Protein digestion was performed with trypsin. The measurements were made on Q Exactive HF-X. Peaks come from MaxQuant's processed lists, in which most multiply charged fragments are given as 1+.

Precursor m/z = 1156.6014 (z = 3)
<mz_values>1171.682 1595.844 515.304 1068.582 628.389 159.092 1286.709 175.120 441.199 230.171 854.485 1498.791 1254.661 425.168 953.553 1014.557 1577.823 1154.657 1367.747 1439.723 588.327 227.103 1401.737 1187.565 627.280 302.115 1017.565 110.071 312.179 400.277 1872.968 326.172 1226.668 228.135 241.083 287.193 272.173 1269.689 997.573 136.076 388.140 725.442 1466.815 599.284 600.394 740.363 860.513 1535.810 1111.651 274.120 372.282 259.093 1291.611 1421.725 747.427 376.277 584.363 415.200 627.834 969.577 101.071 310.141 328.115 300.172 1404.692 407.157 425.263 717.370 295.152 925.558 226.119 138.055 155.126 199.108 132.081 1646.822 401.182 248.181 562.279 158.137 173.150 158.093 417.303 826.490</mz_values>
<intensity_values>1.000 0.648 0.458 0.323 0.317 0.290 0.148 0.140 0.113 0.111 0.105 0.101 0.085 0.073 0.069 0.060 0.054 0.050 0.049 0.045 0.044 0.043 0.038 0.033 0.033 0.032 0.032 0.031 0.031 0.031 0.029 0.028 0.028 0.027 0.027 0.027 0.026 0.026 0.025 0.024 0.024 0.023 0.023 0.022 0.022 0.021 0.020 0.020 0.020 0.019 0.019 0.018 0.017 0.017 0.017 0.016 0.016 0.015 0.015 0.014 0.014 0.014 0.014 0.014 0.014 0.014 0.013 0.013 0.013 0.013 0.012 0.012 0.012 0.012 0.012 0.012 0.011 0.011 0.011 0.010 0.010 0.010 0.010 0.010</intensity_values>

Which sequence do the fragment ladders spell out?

Precursor: m/z 1156.6014; charge: 3+; neutral mass: 3466.782 Da.

We read the y series from the C-terminus, starting from water plus a proton (19.018):
y1 175.120: +156.102 = R
y2 312.179: +137.059 = H
y3 425.263: +113.084 = L/I
y4 588.327: +163.064 = Y
y5 717.370: +129.043 = E
y7 1171.682: +454.312 = maybe K(+229.16) + P; order not shown
y8 1286.709: +115.027 = D
y9 1401.737: +115.028 = D
y10 1498.791: +97.054 = P
y11 1595.844: +97.053 = P
Last y ion to whole peptide (MH+): 1871.95 = an unresolved gap

b-ion ladder, read starting at the N-terminus, from a single proton (1.007):
b1 287.193: +286.186 = G with the terminal +229.16
b2 400.277: +113.084 = L/I
b3 515.304: +115.027 = D
b4 628.389: +113.085 = L/I
b5 725.442: +97.053 = P
b6 854.485: +129.043 = E
b7 953.553: +99.068 = V
b8 1068.582: +115.029 = D
b9 1254.661: +186.079 = W
b10 1367.747: +113.086 = L/I
b11 1466.815: +99.068 = V
b 1872.968: +406.153 = an unresolved gap

The steps fix (tmt)-GLDLPEVDWLV[gap 406.153]PPDD[gap 454.312]EYLHR, where a mass stands for residues that they leave open. L stands for leucine or isoleucine, which have the same mass.

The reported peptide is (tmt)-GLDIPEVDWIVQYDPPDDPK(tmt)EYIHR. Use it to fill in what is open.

- QYD: calculated 406.149, observed 406.153
- PK(tmt): calculated 454.311, observed 454.312
Whole peptide: calculated 3466.781 Da, measured 3466.782.

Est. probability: 99%
Identified fragments: y1+ (175.120), y2+ (312.179), y3+ (425.263), y4+ (588.327), y5+ (717.370), y7+ (1171.682), y8+ (1286.709), y9+ (1401.737), y10+ (1498.791), y11+ (1595.844), b1+ (287.193), b2+ (400.277), b3+ (515.304), b4+ (628.389), b5+ (725.442), b6+ (854.485), b7+ (953.553), b8+ (1068.582), b9+ (1254.661), b10+ (1367.747), b11+ (1466.815), b14+ (1872.968), y1-NH3+ (158.093), y2-NH3+ (295.152), y7-NH3+ (1154.657), y8-NH3+ (1269.689), a2+ (372.282), a4+ (600.394), a6+ (826.490), a7+ (925.558), a9+ (1226.668), internal PE-CO (199.108), internal PE (227.103), internal VQ (228.135), internal DW-CO (274.120), internal WI (300.172), internal DW (302.115), internal DPP (310.141), internal DIP (326.172), internal PDD (328.115), internal VDW (401.182), internal QYD (407.157), internal DWI (415.200), internal DPPD (425.168), internal PEVD (441.199), internal PK(tmt)E (584.363), internal PEVDW (627.280), internal PEVDWI (740.363), internal PK(tmt)EY (747.427), internal PK(tmt)EYI (860.513), internal PK(tmt)EYIH (997.573), Q immonium (101.071), H immonium (110.071), Y immonium (136.076), W immonium (159.092), intact tag (230.171)